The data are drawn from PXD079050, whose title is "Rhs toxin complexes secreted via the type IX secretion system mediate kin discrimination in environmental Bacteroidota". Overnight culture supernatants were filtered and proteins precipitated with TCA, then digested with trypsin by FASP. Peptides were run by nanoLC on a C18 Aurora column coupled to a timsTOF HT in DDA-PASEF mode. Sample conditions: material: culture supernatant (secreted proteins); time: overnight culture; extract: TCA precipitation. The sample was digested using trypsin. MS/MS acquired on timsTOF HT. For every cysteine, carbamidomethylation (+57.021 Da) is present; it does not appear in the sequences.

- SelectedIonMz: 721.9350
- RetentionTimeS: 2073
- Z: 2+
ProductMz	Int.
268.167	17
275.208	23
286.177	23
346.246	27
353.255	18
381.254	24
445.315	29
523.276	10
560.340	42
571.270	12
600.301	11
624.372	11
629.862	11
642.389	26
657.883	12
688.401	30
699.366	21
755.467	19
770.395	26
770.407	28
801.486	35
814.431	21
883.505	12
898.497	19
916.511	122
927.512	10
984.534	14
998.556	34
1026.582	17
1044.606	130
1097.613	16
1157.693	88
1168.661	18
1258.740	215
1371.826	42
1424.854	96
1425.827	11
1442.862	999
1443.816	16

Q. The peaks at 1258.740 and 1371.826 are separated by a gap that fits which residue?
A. Delta = 113.086; match: leucine or isoleucine (L/I) (residue mass 113.084).

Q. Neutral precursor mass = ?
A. That works out to 1441.855 Da: (m/z − 1.00728) × 2.

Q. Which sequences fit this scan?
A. ALTIKDLQDVAKK
Certainty: firm, 99%
Alternative assignments: nothing close

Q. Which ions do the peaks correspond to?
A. 1442.862 -> precursor; 1258.740 -> y11; 1044.606 -> y9; 916.511 -> y8; 1157.693 -> y10; 1371.826 -> y12; 560.340 -> y5; 801.486 -> y7; 998.556 -> b9; 688.401 -> y6; 445.315 -> y4; 346.246 -> y3; 642.389 -> b6; 381.254 -> b4-H2O; 275.208 -> y2; 286.177 -> b3; 898.497 -> y8-H2O; 755.467 -> b7; 1168.661 -> b11; 268.167 -> b3-H2O; 1097.613 -> b10; 624.372 -> b6-H2O

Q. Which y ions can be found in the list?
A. y2, y3, y4, y5, y6, y7, y8, y9, y10, y11 and y12.

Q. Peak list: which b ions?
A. b3, b6, b7, b9, b10 and b11.

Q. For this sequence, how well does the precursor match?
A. theoretical_mz=721.9325; error=+3.5 ppm.